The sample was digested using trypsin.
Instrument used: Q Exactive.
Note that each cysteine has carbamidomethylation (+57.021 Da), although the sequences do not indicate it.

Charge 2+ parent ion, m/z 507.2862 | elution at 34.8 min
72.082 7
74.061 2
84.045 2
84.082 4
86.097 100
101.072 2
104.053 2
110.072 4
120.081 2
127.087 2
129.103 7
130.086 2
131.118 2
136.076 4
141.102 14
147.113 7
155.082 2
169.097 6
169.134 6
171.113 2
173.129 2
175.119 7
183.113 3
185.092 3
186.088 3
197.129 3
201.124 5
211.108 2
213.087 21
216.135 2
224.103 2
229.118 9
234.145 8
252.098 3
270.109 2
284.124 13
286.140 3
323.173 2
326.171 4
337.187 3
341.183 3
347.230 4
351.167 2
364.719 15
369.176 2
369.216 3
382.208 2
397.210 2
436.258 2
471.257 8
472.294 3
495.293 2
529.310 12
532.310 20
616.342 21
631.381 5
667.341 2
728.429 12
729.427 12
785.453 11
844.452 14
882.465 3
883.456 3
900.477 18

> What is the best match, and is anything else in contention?
* LN[Deamidated]GPVGQLSK	0.99

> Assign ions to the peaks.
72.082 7 imm V
74.061 2 unknown
84.045 2 imm Q-NH3
84.082 4 imm K-NH3
86.097 100 imm L/I
101.072 2 imm Q
104.053 2 unknown
110.072 4 unknown
120.081 2 unknown
127.087 2 int(GP-CO)
129.103 7 y1-H2O
130.086 2 y1-NH3
131.118 2 unknown
136.076 4 unknown
141.102 14 unknown
147.113 7 y1
155.082 2 int(GP)
169.097 6 unknown
169.134 6 int(PV-CO)
171.113 2 unknown
173.129 2 unknown
175.119 7 unknown
183.113 3 unknown
185.092 3 unknown
186.088 3 int(GQ)
197.129 3 int(PV)
201.124 5 a2
211.108 2 b2-H2O
213.087 21 unknown
216.135 2 y2-H2O
224.103 2 unknown
229.118 9 b2
234.145 8 y2
252.098 3 unknown
270.109 2 int(N[Deamidated]GP)
284.124 13 unknown
286.140 3 b3
323.173 2 unknown
326.171 4 unknown
337.187 3 unknown
341.183 3 unknown
347.230 4 y3
351.167 2 unknown
364.719 15 y7++
369.176 2 int(N[Deamidated]GPV)
369.216 3 unknown
382.208 2 int(PVGQ)
397.210 2 unknown
436.258 2 unknown
471.257 8 unknown
472.294 3 unknown
495.293 2 int(PVGQL)
529.310 12 unknown
532.310 20 y5
616.342 21 unknown
631.381 5 y6
667.341 2 b7
728.429 12 y7
729.427 12 unknown
785.453 11 y8
844.452 14 unknown
882.465 3 y9-H2O
883.456 3 y9-NH3
900.477 18 y9

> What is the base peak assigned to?
The ion imm L/I gives the peak at m/z 86.097; it corresponds to the immonium ion of leucine or isoleucine.